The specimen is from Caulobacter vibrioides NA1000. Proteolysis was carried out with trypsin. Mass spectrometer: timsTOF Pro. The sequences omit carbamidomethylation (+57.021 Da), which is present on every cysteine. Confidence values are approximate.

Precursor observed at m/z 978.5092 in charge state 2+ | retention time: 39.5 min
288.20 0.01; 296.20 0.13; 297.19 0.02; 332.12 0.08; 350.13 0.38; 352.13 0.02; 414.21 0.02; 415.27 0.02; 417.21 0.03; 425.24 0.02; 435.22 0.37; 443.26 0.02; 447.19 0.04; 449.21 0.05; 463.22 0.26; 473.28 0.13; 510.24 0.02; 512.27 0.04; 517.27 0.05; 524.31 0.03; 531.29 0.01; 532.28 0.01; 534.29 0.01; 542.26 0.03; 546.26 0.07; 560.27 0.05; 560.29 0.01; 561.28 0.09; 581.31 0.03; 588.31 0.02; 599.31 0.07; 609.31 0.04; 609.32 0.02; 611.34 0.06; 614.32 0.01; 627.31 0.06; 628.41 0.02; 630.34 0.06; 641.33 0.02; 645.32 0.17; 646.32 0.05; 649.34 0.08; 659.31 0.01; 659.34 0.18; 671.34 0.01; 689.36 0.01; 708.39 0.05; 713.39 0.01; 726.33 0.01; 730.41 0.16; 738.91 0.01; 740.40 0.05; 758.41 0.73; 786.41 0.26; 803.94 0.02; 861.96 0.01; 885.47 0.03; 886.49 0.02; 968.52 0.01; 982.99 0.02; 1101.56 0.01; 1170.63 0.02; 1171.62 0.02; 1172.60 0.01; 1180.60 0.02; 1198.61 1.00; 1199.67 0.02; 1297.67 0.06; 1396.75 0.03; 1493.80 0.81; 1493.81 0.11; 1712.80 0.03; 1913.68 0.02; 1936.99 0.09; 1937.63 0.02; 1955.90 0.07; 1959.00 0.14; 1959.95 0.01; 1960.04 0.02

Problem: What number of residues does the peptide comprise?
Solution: The peptide is 18 residues long.

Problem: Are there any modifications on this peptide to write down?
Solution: Negative.

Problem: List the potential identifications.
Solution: FSDIPVVPTDVPTDGQIR - confident

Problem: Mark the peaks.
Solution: int PVV 296.20; b3-H2O+ 332.12; b3+ 350.13; int DIPV 425.24; a4+ 435.22; b4+ 463.22; y4+ 473.28; a5+ 532.28; b5-H2O+ 542.26; b5+ 560.27; y5+ 588.31; int PVVPTD 609.32; b6-H2O+ 641.33; y12++ 649.34; b6+ 659.34; y6+ 689.36; a7+ 730.41; b7-H2O+ 740.40; b7+ 758.41; y7+ 786.41; y15++ 803.94; y8+ 885.47; y10+ 1101.56; y11-H2O+ 1180.60; y11+ 1198.61; y12+ 1297.67; y13+ 1396.75; y14+ 1493.80

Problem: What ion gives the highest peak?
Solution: m/z 1198.61 corresponds to y11+, i.e. the last 11 residues (PTDVPTDGQIR), charge 1+.

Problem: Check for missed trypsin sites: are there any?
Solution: None.